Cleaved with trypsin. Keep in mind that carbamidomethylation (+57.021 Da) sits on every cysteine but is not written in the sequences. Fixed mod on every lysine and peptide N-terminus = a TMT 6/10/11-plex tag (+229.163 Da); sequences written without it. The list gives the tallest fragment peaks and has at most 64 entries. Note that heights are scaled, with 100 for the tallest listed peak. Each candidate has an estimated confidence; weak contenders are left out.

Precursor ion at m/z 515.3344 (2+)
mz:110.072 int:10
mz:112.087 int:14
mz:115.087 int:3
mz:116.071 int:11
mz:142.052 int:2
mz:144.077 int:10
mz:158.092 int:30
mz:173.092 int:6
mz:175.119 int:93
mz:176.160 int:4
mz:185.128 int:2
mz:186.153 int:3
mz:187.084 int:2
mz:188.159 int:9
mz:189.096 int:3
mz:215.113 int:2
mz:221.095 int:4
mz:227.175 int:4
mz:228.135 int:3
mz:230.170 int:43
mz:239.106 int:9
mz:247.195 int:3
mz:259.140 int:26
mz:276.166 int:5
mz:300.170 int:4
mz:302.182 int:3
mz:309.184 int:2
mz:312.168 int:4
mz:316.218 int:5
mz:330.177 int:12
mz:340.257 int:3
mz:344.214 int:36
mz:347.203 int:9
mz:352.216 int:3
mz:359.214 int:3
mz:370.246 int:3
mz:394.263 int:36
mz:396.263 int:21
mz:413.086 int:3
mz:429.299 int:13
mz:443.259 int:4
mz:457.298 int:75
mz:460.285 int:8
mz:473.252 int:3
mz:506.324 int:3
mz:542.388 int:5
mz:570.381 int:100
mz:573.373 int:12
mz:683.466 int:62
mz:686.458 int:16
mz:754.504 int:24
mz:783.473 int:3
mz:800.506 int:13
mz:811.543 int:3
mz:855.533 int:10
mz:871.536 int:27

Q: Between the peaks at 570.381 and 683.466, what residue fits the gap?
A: With a residue mass of 113.084, leucine or isoleucine (L/I) matches the gap of 113.085.

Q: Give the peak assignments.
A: 175.119 -> y1 +R; 276.166 -> y2 +T; 347.203 -> y3 +A; 460.285 -> y4 +L; 573.373 -> y5 +L; 686.458 -> y6 +L; 344.214 -> b1 +N; 457.298 -> b2 +L; 570.381 -> b3 +L; 683.466 -> b4 +L; 754.504 -> b5 +A; 158.092 -> y1-NH3; 259.140 -> y2-NH3; 330.177 -> y3-NH3; 443.259 -> y4-NH3; 316.218 -> a1; 429.299 -> a2; 542.388 -> a3; 506.324 -> prec-H2O^2; 173.092 -> int. AT; 185.128 -> int. LA; 227.175 -> int. LL; 340.257 -> int. LLL; 112.087 -> imm(R-NH3); 230.170 -> cleaved tag

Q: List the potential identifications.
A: NLLLATR, confident, 99%

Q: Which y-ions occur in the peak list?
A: y1, y2, y3, y4, y5 and y6.

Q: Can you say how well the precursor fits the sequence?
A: A theoretical m/z of 515.3345 puts the error at -0.3 ppm.

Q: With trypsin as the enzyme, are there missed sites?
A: It has none.

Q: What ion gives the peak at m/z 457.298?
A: At m/z 457.298: b2, corresponding to the first 2 residues (NL), charge 1+.